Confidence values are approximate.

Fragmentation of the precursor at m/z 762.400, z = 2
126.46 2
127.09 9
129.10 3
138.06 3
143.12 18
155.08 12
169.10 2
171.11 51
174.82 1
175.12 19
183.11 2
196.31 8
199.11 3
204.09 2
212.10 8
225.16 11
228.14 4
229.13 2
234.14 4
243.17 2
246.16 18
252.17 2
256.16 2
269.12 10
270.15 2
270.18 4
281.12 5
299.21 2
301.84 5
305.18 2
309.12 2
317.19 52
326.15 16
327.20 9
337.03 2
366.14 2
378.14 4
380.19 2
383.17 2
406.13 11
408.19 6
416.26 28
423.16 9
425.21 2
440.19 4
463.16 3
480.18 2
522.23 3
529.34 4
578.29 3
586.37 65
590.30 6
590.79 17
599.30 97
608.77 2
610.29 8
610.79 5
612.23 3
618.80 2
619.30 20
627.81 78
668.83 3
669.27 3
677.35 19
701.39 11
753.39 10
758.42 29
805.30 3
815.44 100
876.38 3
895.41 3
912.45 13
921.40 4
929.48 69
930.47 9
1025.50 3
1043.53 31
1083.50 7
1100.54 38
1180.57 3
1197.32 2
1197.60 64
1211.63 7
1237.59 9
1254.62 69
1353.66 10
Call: VAVGPGNNGGDGLVAAR [99%]
Modified residues: none | Calculated mass: 1522.7852 Da | Protein's organism: Sordaria macrospora | Stretches of unproven order: V1-A2
What each peak is:
y1+ 175.12
y2+ 246.16
y3+ 317.19
y4+ 416.26
y5+ 529.34
y6+ 586.37
y7+ 701.39
y8+ 758.42
y9+ 815.44
y10+ 929.48
y11+ 1043.53
y12+ 1100.54
y13+ 1197.60
y13++ 599.30
y14+ 1254.62
y14++ 627.81
y15++ 677.35
b2+ 171.11
b3+ 270.18
b4+ 327.20
y2-NH3+ 229.13
y10-NH3+ 912.45
y11-H2O+ 1025.50
y13-NH3+ 1180.57
y13-H2O++ 590.30
y13-NH3++ 590.79
y14-NH3+ 1237.59
y14-H2O++ 618.80
y14-NH3++ 619.30
y15-NH3++ 668.83
b3-H2O+ 252.17
b11-NH3+ 921.40
a2+ 143.12
a4+ 299.21
p-H2O++ 753.39
internal GP-CO 127.09
internal GP 155.08
internal GPG 212.10
internal AVG 228.14
internal PGN 269.12
internal GPGN 326.15
internal PGNN 383.17
internal PGNNG 440.19

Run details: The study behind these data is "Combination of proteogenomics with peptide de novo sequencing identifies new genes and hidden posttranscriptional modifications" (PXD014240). Source species: Sordaria macrospora. Conditions of this sample: strain: R19027 (wild type); genotype: wild type; genome: PRJNA391581; material: mycelium; time: 7 days; medium: BMM liquid medium; method: trypsin digestion, pH 8. The peptides come from proteins digested with trypsin.